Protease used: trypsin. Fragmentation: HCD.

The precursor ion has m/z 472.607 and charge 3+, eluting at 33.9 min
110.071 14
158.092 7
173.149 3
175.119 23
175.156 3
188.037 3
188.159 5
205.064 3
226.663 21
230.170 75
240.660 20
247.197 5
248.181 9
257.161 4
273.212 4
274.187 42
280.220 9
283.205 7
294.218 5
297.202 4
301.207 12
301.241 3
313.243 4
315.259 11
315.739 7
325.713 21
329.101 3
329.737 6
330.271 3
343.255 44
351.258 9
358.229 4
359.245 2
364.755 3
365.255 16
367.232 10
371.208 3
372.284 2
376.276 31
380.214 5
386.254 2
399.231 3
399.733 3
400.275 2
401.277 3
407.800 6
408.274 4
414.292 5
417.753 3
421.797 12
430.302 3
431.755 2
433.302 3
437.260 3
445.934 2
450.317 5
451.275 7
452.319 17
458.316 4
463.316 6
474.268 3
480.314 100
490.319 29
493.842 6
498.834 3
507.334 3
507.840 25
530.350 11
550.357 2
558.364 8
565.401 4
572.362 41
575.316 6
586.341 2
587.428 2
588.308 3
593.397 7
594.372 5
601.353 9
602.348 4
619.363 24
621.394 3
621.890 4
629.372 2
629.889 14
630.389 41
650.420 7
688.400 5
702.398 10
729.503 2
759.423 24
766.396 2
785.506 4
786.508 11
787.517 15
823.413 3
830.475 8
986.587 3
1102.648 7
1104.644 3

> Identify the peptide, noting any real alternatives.
[TMT6plex]-LHIGM[Oxidation]ENK[TMT6plex] 0.99

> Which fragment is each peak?
m/z 376.276: y1
m/z 490.319: y2
m/z 619.363: y3
m/z 766.396: y4
m/z 823.413: y5
m/z 343.255: b1
m/z 480.314: b2
m/z 240.660: b2 2+
m/z 593.397: b3
m/z 297.202: b3 2+
m/z 650.420: b4
m/z 325.713: b4 2+
m/z 399.231: b5 2+
m/z 601.353: y3-H2O
m/z 702.398: y4-CH4SO
m/z 759.423: y5-CH4SO
m/z 315.259: a1
m/z 452.319: a2
m/z 565.401: a3
m/z 451.275: precursor-CH4SO 3+
m/z 110.071: imm(H)
m/z 230.170: intact tag

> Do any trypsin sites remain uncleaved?
None present.